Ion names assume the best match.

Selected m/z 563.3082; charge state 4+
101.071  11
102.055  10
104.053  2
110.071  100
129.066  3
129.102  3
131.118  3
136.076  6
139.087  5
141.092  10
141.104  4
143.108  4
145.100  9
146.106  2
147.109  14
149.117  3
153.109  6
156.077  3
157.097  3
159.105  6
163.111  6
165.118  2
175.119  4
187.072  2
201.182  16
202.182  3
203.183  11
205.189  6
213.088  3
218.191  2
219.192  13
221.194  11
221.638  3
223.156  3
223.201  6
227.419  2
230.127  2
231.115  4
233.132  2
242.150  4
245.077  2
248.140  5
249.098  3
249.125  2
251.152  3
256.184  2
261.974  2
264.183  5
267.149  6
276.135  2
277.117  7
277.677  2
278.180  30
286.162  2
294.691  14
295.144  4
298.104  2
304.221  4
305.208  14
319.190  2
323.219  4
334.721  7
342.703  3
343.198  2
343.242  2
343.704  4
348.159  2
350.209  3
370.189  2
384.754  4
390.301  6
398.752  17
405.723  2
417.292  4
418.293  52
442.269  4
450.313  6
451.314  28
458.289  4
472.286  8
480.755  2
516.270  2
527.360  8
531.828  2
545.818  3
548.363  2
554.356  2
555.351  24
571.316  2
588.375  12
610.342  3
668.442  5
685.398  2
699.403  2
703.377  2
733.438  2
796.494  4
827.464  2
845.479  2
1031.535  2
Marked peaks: y1+ (451.314), y2+ (588.375), y2++ (294.691), y4+ (845.479), y5++ (480.755), y6+ (1031.535), y6++ (516.270), b1+ (418.293), b2+ (555.351), b2++ (278.180), b3+ (668.442), b3++ (334.721), b4+ (796.494), b4++ (398.752), b5++ (472.286), b6++ (545.818), b7++ (610.342), b9++ (703.377), y3-NH3+ (699.403), y3-NH3++ (350.209), y4-H2O+ (827.464), a1+ (390.301), a2+ (527.360), int AD (187.072), int IQ (242.150), int DE (245.077), int QF-CO (248.140), int FF-CO (267.149), int QF (276.135), int FE (277.117), int FF (295.144), Q immonium (101.071), E immonium (102.055), H immonium (110.071), tag ion (305.208)
ID: (itraq8)-LHIQFFEADEQHK(itraq8)
Match confidence: very strong
Next best: none close
Calculated mass: 2249.2054 Da
Error: -0.8 ppm
Matched intensity: 60%
Cleavages seen: 11 of 12
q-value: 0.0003
Residues the ladder does not order: E10-Q11

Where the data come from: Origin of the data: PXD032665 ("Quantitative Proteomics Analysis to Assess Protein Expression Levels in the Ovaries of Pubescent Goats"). Biological source: Capra hircus. The sample: strain: Anhui white goat; material: ovary; itraq mix: prepubertal and pubertal ovaries. The digest was prepared with trypsin. Spectra were acquired on Q Exactive HF.